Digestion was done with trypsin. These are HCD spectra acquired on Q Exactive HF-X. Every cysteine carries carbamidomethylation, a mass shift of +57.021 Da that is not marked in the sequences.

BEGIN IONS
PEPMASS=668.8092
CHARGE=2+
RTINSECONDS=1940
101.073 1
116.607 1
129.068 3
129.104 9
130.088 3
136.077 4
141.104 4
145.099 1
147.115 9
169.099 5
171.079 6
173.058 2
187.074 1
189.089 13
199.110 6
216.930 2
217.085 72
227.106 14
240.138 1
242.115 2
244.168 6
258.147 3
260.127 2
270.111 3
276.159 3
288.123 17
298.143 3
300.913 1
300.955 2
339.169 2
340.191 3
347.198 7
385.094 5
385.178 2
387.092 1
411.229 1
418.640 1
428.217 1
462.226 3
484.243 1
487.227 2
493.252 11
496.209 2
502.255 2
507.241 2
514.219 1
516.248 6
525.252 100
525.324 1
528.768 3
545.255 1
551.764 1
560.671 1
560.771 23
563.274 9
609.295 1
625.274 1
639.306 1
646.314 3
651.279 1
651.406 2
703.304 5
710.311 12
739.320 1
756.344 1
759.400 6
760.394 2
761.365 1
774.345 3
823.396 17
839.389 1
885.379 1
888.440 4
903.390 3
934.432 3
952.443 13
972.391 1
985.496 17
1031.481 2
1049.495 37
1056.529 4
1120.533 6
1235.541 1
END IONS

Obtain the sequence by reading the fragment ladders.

Taking the precursor at m/z 668.8092 with its charge of 2+, we get a neutral mass of 1335.604 Da.

In the y series, reading runs from the C-terminus and begins at water plus a proton (19.018):
y1 147.115: +128.097 = K
y2 276.159: +129.044 = E
y3 347.198: +71.039 = A
y4 462.226: +115.028 = D
y5 563.274: +101.048 = T
y6 710.311: +147.037 = M(+15.99)
y7 823.396: +113.085 = L/I
y8 952.443: +129.047 = E
y9 1049.495: +97.052 = P
y10 1120.533: +71.038 = A
Delta (MH+ - last y): 216.08 = tentatively D + T, or E + S, order unknown

Starting from a proton (1.007), the b series reads from the N-terminus:
b2 217.085: +216.078 = tentatively D + T, or E + S, order unknown
b3 288.123: +71.038 = A
b4 385.178: +97.055 = P
b5 514.219: +129.041 = E
b7 774.345: +260.126 = tentatively L/I + M(+15.99), or P + Y, order unknown

Putting the steps together: [216.078]APELM[Oxidation]TDAEK. This is not a full sequence. Mass does not tell L from I, so L stands for either.

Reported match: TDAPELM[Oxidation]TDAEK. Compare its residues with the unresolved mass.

216.078 Da is TD, whose residues add up to 216.075.
The whole peptide comes to 1335.586 Da, against 1335.604 measured.

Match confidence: 99%
Explained peaks: y1-18 129.10; y1-17 130.09; int. AP-28 141.10; y1 147.12; int. AP 169.10; int. DA 187.07; a2 189.09; int. PE-28 199.11; b2 217.09; int. PE 227.11; y2-18 258.15; a3 260.13; b3-18 270.11; y2 276.16; b3 288.12; int. APE 298.14; int. PEL 340.19; y3 347.20; b4 385.18; int. APEL 411.23; y4 462.23; int. PELM[Oxidation] 487.23; y9-64^2 493.25; b5-18 496.21; b5 514.22; y9-18^2 516.25; y9^2 525.25; y10-64^2 528.77; y10-18^2 551.76; y10^2 560.77; y5 563.27; b6-18 609.30; y6-64 646.31; int. PELM[Oxidation]TD 703.30; y6 710.31; y7-64 759.40; b7 774.35; y7 823.40; y8-64 888.44; y8-18 934.43; y8 952.44; y9-64 985.50; y9-18 1031.48; y9 1049.50; y10-64 1056.53; y10 1120.53